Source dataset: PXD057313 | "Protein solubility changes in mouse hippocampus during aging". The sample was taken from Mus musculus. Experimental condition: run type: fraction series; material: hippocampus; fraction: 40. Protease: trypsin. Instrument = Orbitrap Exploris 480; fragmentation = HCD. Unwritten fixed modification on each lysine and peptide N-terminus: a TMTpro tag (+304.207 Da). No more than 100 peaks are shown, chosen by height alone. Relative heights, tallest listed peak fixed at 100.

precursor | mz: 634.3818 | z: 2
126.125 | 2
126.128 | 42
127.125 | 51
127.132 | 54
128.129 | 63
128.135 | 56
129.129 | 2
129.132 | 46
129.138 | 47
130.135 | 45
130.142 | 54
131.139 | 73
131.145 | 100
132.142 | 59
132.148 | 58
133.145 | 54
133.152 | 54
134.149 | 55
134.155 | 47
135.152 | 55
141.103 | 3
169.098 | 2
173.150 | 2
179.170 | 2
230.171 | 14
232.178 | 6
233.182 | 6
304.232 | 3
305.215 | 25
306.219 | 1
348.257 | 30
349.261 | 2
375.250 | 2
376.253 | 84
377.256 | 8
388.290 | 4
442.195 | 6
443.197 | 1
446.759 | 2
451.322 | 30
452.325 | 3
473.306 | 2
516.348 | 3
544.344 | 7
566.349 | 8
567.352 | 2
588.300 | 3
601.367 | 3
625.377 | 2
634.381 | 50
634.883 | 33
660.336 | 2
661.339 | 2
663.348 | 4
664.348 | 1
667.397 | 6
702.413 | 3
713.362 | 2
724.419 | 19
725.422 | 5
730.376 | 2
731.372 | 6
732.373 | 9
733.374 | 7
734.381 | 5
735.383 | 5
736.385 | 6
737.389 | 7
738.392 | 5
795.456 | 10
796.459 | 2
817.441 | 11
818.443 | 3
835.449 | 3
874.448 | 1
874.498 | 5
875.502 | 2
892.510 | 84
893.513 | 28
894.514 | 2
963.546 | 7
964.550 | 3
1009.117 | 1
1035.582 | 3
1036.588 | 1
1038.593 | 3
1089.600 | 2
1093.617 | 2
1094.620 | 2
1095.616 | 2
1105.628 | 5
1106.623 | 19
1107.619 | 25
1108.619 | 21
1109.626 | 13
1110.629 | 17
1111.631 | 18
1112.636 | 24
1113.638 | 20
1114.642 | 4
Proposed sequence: APAGTDK [99%]
Mods: only the fixed ones | Error: +4.8 ppm | Explained intensity: 83% | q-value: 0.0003 | Protein: Caskin-1 (Caskin1, Q6P9K8) | Location: 924-930 | Organism: Mus musculus | Neutral mass: 1266.749 Da | Order not fixed by the main ion series: none
Assignments: 126.125 -> reporter ion; 126.128 -> reporter ion; 127.125 -> reporter ion; 127.132 -> reporter ion; 128.129 -> reporter ion; 128.135 -> reporter ion; 129.129 -> reporter ion; 129.132 -> reporter ion; 129.138 -> reporter ion; 130.135 -> reporter ion; 130.142 -> reporter ion; 131.139 -> reporter ion; 131.145 -> reporter ion; 132.142 -> reporter ion; 132.148 -> reporter ion; 133.145 -> reporter ion; 133.152 -> reporter ion; 134.149 -> reporter ion; 134.155 -> reporter ion; 135.152 -> reporter ion; 141.103 -> internal PA-CO; 169.098 -> internal PA; 305.215 -> intact tag; 306.219 -> intact tag M+1; 348.257 -> a1; 349.261 -> a1 M+1; 376.253 -> b1; 377.256 -> b1 M+1; 442.195 -> internal PAGTD; 443.197 -> internal PAGTD M+1; 446.759 -> y6^2; 451.322 -> y1; 452.325 -> y1 M+1; 473.306 -> b2; 516.348 -> a3; 544.344 -> b3; 566.349 -> y2; 567.352 -> y2 M+1; 601.367 -> b4; 625.377 -> p-H2O^2; 634.381 -> p^2; 634.883 -> p^2 M+1; 667.397 -> y3; 702.413 -> b5; 724.419 -> y4; 725.422 -> y4 M+1; 795.456 -> y5; 796.459 -> y5 M+1; 817.441 -> b6; 818.443 -> b6 M+1; 874.498 -> y6-H2O; 875.502 -> y6-H2O M+1; 892.510 -> y6; 893.513 -> y6 M+1; 894.514 -> y6 M+2